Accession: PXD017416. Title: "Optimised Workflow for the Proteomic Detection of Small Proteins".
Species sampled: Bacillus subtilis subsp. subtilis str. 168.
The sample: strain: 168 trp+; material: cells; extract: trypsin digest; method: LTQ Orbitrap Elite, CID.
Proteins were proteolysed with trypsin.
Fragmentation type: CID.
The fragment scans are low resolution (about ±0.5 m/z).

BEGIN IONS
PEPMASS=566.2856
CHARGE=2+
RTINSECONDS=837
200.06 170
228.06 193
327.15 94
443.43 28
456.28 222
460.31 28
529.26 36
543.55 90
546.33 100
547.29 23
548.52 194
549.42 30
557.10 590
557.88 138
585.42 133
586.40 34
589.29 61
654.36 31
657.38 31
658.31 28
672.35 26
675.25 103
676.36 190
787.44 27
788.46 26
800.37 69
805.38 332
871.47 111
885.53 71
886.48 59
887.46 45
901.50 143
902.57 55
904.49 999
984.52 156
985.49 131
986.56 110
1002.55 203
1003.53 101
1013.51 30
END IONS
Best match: [+57.0215]-AVVESEQANK (probable)
Modifications: carbamidomethylation on the N-terminus
Molecular formula: C46H78N14O19
Monoisotopic mass: 1130.5568 Da
Mass error: -0.1 ppm
Cleavages seen: 8 of 9
From protein: Small ribosomal subunit protein bS1 homolog (ypfD, P38494)
Position in protein: 168-177
Precursor neutral mass: 1130.557 Da
Peaks accounted for:
* 460.31 = y4
* 589.29 = y5
* 676.36 = y6
* 805.38 = y7
* 904.49 = y8
* 1003.53 = y9
* 228.06 = b2
* 327.15 = b3
* 456.28 = b4
* 672.35 = b6
* 800.37 = b7
* 871.47 = b8
* 787.44 = y7-H2O
* 654.36 = b6-H2O
* 200.06 = a2
* 557.10 = precursor-H2O++